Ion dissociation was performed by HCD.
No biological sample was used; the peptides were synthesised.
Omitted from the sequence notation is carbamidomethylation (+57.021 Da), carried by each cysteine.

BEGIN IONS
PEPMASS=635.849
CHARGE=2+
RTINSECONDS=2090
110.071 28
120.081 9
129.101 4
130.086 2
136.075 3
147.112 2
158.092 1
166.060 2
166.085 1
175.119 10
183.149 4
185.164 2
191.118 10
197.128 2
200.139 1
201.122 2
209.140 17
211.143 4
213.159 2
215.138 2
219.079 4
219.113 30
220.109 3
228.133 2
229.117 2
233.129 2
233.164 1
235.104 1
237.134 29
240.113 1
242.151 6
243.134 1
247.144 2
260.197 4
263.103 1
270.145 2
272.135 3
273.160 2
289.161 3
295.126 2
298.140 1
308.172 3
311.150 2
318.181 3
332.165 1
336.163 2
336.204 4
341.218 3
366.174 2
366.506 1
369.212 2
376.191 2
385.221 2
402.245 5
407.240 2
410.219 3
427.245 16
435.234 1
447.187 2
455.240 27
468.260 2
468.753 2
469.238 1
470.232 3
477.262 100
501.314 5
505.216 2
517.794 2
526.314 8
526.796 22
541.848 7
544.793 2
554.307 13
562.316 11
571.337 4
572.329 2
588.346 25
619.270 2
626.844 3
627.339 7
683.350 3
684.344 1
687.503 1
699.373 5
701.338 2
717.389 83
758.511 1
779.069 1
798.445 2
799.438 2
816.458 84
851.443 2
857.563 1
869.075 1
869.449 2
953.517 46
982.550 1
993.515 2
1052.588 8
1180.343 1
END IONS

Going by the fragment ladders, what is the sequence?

For precursor m/z 635.849 and charge 2+: neutral mass 1269.683 Da.

In the y series, reading runs from the C-terminus and begins at water plus a proton (19.018):
y1 175.119: +156.101 = R
y2 289.161: +114.042 = N
y3 402.245: +113.084 = L/I
y4 501.314: +99.069 = V
y5 588.346: +87.032 = S
y6 717.389: +129.043 = E
y7 816.458: +99.069 = V
y8 953.517: +137.059 = H
y9 1052.588: +99.071 = V
Taking the last y ion from MH+ leaves 218.10 = possibly A + F (order not shown)

The b series goes from the N-terminus, and its starting value is a proton (1.007):
b2 219.113: +218.106 = possibly A + F (order not shown)
b3 318.181: +99.068 = V
b4 455.240: +137.059 = H
b5 554.307: +99.067 = V
b6 683.350: +129.043 = E
b ion 869.449: +186.099 = possibly W, or S + V (order not shown)
How far from the last b ion to MH+ minus water? 383.23 = an unassigned stretch

Combined: [218.106 Da]VHVESVLNR. These steps give only the mass of each gap. Leu and Ile weigh the same, so both are written L.

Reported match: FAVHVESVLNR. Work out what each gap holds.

The gap of 218.106 is FA, calculated 218.106.
Total: 1269.683 Da calculated, 1269.683 Da from the precursor.

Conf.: 99%
Interpreted peaks:
175.119  y1
289.161  y2
402.245  y3
501.314  y4
588.346  y5
717.389  y6
816.458  y7
953.517  y8
477.262  y8++
1052.588  y9
526.796  y9++
562.316  y10++
219.113  b2
318.181  b3
455.240  b4
554.307  b5
683.350  b6
869.449  b8
435.234  b8++
158.092  y1-NH3
272.135  y2-NH3
385.221  y3-NH3
699.373  y6-H2O
798.445  y7-H2O
799.438  y7-NH3
468.260  y8-H2O++
468.753  y8-NH3++
517.794  y9-H2O++
851.443  b8-H2O
191.118  a2
427.245  a4
526.314  a5
626.844  prec-H2O++
627.339  prec-NH3++
185.164  internal VL-CO
200.139  internal LN-CO
201.122  internal VE-CO
209.140  internal VH-CO
213.159  internal VL
228.133  internal LN
229.117  internal VE
237.134  internal VH
308.172  internal AVH
336.204  internal VHV
407.240  internal AVHV
110.071  imm. H
120.081  imm. F